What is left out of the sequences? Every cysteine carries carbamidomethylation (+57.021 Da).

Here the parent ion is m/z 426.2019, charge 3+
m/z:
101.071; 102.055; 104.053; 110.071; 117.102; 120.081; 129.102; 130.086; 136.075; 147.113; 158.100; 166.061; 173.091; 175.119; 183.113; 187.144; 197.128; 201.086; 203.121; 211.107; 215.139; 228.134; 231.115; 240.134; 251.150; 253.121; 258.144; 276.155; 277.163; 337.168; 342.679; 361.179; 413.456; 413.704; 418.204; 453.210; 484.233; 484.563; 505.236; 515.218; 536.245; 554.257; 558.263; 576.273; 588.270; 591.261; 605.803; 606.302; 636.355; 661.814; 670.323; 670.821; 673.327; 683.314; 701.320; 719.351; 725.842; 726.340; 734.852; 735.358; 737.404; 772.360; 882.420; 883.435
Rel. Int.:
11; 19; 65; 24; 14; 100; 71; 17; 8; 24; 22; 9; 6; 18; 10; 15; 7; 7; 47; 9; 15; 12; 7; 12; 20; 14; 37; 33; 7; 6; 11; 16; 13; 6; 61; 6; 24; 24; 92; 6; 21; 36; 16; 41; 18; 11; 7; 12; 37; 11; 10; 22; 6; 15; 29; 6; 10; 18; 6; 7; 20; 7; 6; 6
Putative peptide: IHSDTFASGGER, probability 0.99
PTMs: none
Theoretical neutral mass: 1275.5844 Da
Intensity explained: 41%
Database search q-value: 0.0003
Residues whose order the peaks leave open: I1-H2, S3-D4, G10-E11
Ions assigned: 120.081 (imm(F)), 505.236 (y5), 418.204 (y4), 576.273 (y6), 554.257 (b5), 701.320 (b6), 110.071 (imm(H)), 536.245 (b5-H2O), 251.150 (b2), 102.055 (imm(E)), 175.119 (y1), 558.263 (y6-H2O), 361.179 (y3), 683.314 (b6-H2O), 253.121 (y5^2), 772.360 (b7), 453.210 (b4), 673.327 (a6)

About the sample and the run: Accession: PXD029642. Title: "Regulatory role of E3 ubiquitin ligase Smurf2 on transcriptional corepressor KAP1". Organism: Homo sapiens. HEK293T cells co-transfected (PEI); NP-40 lysis; anti-FLAG (or anti-MYC) immunoprecipitation; urea elution; LC-MS/MS on Q Exactive; Proteome Discoverer searches including GlyGly (ubiquitin remnant) and phospho modifications. Sample conditions: strain: HEK293T; material: cells; genotype: FLAG-KAP1 overexpression. Proteolysis was carried out with trypsin. Data were collected with HCD fragmentation on Q Exactive.